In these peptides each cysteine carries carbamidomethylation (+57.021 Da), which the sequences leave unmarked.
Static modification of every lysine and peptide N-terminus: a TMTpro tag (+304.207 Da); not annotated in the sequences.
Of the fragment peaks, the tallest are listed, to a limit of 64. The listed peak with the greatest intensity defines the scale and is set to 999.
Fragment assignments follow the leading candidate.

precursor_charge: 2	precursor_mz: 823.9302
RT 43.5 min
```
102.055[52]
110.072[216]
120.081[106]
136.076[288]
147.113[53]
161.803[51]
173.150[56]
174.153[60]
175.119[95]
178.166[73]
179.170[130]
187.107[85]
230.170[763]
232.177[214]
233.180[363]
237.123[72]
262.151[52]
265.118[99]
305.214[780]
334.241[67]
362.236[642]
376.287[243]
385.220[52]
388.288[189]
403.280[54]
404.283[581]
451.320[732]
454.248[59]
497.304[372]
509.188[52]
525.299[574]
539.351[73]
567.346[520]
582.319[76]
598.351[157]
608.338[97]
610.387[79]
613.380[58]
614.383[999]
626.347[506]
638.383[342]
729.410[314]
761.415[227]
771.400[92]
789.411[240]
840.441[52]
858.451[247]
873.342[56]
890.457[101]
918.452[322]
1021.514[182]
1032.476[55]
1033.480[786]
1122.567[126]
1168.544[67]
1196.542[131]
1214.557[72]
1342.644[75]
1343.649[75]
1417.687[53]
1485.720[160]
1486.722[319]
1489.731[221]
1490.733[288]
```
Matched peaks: 451.320 [y1 +K], 614.383 [y2 +Y], 729.410 [y3 +D], 858.451 [y4 +E], 1021.514 [y5 +Y], 1122.567 [y6 +T], 362.236 [b1 +G], 525.299 [b2 +Y], 626.347 [b3 +T], 789.411 [b4 +Y], 918.452 [b5 +E], 1033.480 [b6 +D], 1196.542 [b7 +Y], 840.441 [y4-H2O], 608.338 [b3-H2O], 771.400 [b4-H2O], 334.241 [a1], 497.304 [a2], 598.351 [a3], 761.415 [a4], 890.457 [a5], 1168.544 [a7], 237.123 [internal-YT-CO], 265.118 [internal-YT], 509.188 [internal-TYED], 102.055 [E immonium], 136.076 [Y immonium], 305.214 [cleaved tag]
First choice: GYTYEDYK
Assignment confidence: 99%
Molecular formula: C64[13C]14H113N11[15N]4O23; Precursor mass error: -1.6 ppm; Matched intensity: 58%; Bonds covered: 7 of 7; Specificity: one end was not made by the enzyme

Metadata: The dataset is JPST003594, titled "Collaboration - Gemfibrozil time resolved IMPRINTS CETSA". Sample: Homo sapiens. Sample details: strain: PC3; fraction: 8. The digestion used trypsin. Data were collected with HCD fragmentation on Q Exactive.